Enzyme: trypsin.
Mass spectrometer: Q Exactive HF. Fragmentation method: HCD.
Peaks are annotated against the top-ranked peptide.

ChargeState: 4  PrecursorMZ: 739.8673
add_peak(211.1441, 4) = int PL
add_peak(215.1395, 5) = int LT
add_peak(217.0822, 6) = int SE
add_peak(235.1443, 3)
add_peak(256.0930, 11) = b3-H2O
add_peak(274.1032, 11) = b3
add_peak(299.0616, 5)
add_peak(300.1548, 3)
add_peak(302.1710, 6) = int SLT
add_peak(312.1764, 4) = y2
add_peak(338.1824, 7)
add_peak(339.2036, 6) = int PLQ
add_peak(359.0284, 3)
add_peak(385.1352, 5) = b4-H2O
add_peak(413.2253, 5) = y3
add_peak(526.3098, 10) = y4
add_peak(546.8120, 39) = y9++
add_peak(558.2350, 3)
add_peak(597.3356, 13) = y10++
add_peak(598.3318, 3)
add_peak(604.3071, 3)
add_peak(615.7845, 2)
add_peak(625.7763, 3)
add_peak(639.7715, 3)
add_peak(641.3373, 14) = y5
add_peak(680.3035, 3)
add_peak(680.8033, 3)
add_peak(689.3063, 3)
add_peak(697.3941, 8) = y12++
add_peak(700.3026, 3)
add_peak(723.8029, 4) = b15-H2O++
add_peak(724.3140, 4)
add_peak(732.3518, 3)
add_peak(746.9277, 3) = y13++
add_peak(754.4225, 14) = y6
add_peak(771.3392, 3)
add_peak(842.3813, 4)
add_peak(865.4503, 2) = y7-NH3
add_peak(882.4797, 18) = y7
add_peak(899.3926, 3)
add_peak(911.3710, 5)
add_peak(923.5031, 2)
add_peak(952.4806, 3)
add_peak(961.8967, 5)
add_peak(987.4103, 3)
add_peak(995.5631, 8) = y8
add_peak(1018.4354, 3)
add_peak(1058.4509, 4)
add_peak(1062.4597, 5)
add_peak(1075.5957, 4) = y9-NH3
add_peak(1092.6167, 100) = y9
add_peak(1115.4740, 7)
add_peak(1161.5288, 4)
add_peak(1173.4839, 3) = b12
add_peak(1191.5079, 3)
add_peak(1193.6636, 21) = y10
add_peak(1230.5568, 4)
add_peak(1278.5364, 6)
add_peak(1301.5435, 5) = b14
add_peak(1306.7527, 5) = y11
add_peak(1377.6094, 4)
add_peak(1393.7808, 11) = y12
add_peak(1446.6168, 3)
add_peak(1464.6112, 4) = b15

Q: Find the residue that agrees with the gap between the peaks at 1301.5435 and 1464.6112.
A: The step is 163.0677; tyrosine (Y) has residue mass 163.0633 and matches it.

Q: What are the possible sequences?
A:
* DASEGTDFHAAAAGYVSLTPLQLDLTHR, probability 0.99

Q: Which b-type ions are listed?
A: b3, b12, b14 and b15.

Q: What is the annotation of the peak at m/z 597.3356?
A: mz=597.3356; ion=y10++; description=the last 10 residues (TPLQLDLTHR), charge 2+

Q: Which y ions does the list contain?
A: y2, y3, y4, y5, y6, y7, y8, y9, y10, y11, y12 and y13.